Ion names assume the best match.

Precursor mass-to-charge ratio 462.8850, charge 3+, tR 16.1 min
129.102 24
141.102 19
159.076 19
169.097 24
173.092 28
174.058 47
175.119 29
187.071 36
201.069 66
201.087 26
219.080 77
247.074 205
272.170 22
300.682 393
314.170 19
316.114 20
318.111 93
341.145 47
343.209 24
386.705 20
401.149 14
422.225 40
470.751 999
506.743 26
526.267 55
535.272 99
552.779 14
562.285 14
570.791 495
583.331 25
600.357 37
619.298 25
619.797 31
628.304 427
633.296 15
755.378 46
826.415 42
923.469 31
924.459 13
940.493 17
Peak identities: 141.102 -> internal-PA-CO, 159.076 -> internal-DA-CO, 169.097 -> internal-PA, 173.092 -> internal-AE-CO, 175.119 -> y(1), 187.071 -> internal-DA, 201.087 -> internal-AE, 219.080 -> a(2), 247.074 -> b(2), 272.170 -> y(2), 300.682 -> y(5)²⁺, 316.114 -> internal-DAE, 318.111 -> b(3), 341.145 -> internal-PAGD, 343.209 -> y(3), 386.705 -> y(7)²⁺, 422.225 -> y(8)²⁺, 470.751 -> y(9)²⁺, 526.267 -> y(10)-H2O²⁺, 535.272 -> y(10)²⁺, 570.791 -> y(11)²⁺, 583.331 -> y(5)-NH3, 600.357 -> y(5), 619.298 -> y(12)-H2O²⁺, 619.797 -> y(12)-NH3²⁺, 628.304 -> y(12)²⁺, 755.378 -> y(7)-NH3, 826.415 -> y(8)-NH3, 923.469 -> y(9)-NH3, 940.493 -> y(9)
Potential peptides:
* MDAEPAGDTRAPR (confidence 99%)
PTMs: none; Molecular formula: C55H91N19O21S; Monoisotopic mass: 1385.6358 Da; Share of listed intensity explained: 93%; Neutral mass: 1385.633 Da; Residues whose order the peaks leave open: G7-D8, T9-R10

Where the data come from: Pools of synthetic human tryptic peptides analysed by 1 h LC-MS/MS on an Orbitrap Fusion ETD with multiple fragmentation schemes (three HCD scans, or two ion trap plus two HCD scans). The sample: run type: standard. The data were collected using HCD fragmentation. Sample: chemically synthesised peptides.